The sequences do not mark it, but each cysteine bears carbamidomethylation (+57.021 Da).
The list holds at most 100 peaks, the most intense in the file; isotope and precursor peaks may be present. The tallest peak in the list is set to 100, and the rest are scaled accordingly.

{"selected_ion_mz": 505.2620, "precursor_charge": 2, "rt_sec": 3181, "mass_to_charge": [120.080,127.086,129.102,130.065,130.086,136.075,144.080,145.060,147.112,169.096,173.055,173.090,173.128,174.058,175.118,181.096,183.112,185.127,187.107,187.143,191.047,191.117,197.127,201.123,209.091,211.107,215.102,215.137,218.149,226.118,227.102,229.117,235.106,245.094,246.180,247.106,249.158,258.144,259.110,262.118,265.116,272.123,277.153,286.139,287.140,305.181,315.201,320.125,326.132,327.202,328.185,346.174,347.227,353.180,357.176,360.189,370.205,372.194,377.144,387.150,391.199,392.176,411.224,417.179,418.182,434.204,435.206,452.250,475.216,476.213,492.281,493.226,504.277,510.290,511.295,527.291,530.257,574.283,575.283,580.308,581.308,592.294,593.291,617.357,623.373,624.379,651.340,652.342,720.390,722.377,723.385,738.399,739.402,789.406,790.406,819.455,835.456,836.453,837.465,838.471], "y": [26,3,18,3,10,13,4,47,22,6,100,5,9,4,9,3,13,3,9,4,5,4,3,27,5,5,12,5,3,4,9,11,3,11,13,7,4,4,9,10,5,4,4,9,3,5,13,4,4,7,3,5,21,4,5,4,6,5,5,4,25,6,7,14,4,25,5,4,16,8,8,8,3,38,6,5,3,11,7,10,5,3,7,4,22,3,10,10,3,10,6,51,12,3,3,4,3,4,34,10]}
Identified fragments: 129.102 -> y1-H2O; 130.086 -> y1-NH3; 136.075 -> immonium Y; 145.060 -> a1; 147.112 -> y1; 173.055 -> b1; 173.128 -> internal-TV-CO; 174.058 -> b1 isotope; 183.112 -> internal-TV-H2O; 187.107 -> internal-VD-CO; 201.123 -> internal-TV; 215.102 -> internal-VD; 229.117 -> internal-DI; 246.180 -> y2; 247.106 -> internal-YT-H2O; 249.158 -> internal-IY-CO; 265.116 -> internal-YT; 272.123 -> b2; 277.153 -> internal-IY; 328.185 -> internal-VDI; 347.227 -> y3; 387.150 -> b3; 492.281 -> y4-H2O; 493.226 -> internal-DIYT; 510.290 -> y4; 511.295 -> y4 isotope; 623.373 -> y5; 624.379 -> y5 isotope; 720.390 -> y6-H2O; 738.399 -> y6; 739.402 -> y6 isotope; 819.455 -> y7-H2O; 837.465 -> y7; 838.471 -> y7 isotope
Candidate: (+43.01)-EVDIYTVK [0.99]
Mods: carbamylation on the N-terminus | Formula: C45H72N10O16 | Error: -3.3 ppm | Cleavages seen: 7 of 7 | Precursor neutral mass: 1008.509 Da | Residues whose order the peaks leave open: none

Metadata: This one is from Homo sapiens. The digestion used trypsin. Dissociation method: HCD.